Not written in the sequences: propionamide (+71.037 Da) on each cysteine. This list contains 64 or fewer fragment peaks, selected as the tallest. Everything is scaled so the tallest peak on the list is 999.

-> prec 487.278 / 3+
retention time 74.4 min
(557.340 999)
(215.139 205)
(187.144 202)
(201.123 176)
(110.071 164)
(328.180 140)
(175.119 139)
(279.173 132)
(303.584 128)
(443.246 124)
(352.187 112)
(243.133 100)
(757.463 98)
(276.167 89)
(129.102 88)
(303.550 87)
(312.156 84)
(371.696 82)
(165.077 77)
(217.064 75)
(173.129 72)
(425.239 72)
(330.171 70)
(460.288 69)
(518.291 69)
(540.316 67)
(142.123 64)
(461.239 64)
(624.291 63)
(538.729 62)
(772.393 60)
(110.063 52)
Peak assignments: 175.119: y1, 460.288: y4, 557.340: y5, 279.173: y5 2+, 757.463: y7, 243.133: b2, 330.171: b3, 443.246: b4, 540.316: y5-NH3, 312.156: b3-H2O, 425.239: b4-H2O, 772.393: b7-H2O, 215.139: a2, 173.129: SI-CO internal, 201.123: SI internal, 461.239: SILM[+15.9949] internal
Ranked matches: {"IESILM[+15.9949]SLPLTAR": 0.99}
Theoretical neutral mass: 1458.8116 Da; Explained intensity: 62%; Bond coverage: 7 of 12; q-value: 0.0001; Protein: Oxygen-dependent coproporphyrinogen-III oxidase, mitochondrial (CPOX, E1BKY9); Protein's organism: Bos taurus; Residues the ladder does not order: I1-E2, L5-M6, S7-L8, L10-A12

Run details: The sample analysed here came from Bos taurus. Experimental condition: strain: German Holstein; material: kidney cortex and medulla; medium: total mixed ration, 15% crude protein. Proteins were proteolysed with trypsin. Acquisition was done on Q Exactive HF.